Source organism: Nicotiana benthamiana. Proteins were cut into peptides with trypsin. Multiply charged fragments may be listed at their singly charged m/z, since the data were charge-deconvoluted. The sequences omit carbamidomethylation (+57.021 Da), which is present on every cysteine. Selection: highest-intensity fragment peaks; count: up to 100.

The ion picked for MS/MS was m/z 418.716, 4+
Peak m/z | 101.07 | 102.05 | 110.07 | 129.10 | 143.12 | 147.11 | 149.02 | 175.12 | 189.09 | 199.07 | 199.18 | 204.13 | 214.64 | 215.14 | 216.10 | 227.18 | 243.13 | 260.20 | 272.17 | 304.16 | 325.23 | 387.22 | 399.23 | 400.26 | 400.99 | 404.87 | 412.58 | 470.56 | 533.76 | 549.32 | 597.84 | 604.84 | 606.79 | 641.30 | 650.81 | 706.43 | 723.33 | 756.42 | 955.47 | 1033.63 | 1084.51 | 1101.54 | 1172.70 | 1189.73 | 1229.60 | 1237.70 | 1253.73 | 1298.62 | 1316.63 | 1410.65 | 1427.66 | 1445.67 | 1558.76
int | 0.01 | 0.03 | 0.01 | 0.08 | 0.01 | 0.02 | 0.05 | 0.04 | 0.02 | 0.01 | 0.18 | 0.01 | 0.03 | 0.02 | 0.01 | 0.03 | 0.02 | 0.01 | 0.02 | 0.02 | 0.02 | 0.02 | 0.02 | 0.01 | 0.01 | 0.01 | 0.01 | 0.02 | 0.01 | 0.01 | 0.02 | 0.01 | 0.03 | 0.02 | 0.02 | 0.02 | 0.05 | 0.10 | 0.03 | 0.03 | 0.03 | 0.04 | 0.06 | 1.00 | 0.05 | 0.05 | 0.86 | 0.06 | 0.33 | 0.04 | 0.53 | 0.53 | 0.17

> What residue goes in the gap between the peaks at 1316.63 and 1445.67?
That is a gap of 129.04, so it matches glutamate (E) (residue mass 129.04).

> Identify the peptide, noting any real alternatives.
* LIESQETDRGDRPR, 99%

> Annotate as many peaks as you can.
y1 +R at 175.12 | y2 +P at 272.17 | y3²⁺ +R at 214.64 | y6 +RGD at 756.42 | y9 +ETD at 1101.54 | y10 +Q at 1229.60 | y11 +S at 1316.63 | y12 +E at 1445.67 | y12²⁺ at 723.33 | y13 +I at 1558.76 | b2 +LI at 227.18 | y8-NH3 at 955.47 | y9-NH3 at 1084.51 | y10-NH3²⁺ at 606.79 | y11-H2O at 1298.62 | y12-H2O at 1427.66 | a2 at 199.18 | IE-CO internal at 215.14 | SQ internal at 216.10 | IE internal at 243.13 | Q immonium at 101.07 | E immonium at 102.05

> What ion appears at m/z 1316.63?
m/z 1316.63 is identified as y11, representing the last 11 residues (SQETDRGDRPR), charge 1+.

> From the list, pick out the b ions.
b2.